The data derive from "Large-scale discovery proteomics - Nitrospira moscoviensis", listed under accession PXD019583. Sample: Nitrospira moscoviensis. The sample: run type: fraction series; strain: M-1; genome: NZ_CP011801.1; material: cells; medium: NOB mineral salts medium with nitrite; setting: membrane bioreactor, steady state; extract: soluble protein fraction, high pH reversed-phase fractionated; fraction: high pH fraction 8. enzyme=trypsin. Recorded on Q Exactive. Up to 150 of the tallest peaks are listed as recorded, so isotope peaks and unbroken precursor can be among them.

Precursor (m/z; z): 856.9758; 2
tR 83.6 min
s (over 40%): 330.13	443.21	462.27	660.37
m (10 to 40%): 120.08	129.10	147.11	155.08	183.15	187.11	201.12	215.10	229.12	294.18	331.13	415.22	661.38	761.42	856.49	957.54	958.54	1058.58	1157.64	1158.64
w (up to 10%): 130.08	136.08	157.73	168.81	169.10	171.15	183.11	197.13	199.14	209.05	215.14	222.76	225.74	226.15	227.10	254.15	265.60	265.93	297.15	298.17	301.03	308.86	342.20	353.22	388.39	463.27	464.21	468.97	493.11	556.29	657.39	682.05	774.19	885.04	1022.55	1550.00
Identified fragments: y1 +K (147.11); y2 +F (294.18); y4 +PA (462.27); y6 +PT (660.37); y7 +T (761.42); y9 +PV (957.54); y10 +T (1058.58); y11 +V (1157.64); b2 +DV (215.10); b3 +D (330.13); b4 +L (443.21); b5 +I (556.29); y1-H2O (129.10); y1-NH3 (130.08); a2 (187.11); a4 (415.22); internal-PA (169.10); internal-VT-H2O (183.11); internal-PV (197.13); internal-VT (201.12); internal-DL (229.12); internal-VTP (298.17); internal-DLI (342.20); F immonium (120.08); b3 13C (331.13); y4 13C (463.27); y6 13C (661.38); y9 13C (958.54); y11 13C (1158.64)
Possible peptides:
1. DVDLIVTPVTPTPAFK, probability 0.99
Mods: none
Precursor error: -1.5 ppm
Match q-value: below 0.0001
From protein: Glutamyl-tRNA(Gln) amidotransferase subunit A (gatA, A0A0K2GG32)
Residues: 396-411
Taxon: Nitrospira moscoviensis
Residues whose order the peaks leave open: D1-V2, P8-V9, P11-T12, P13-A14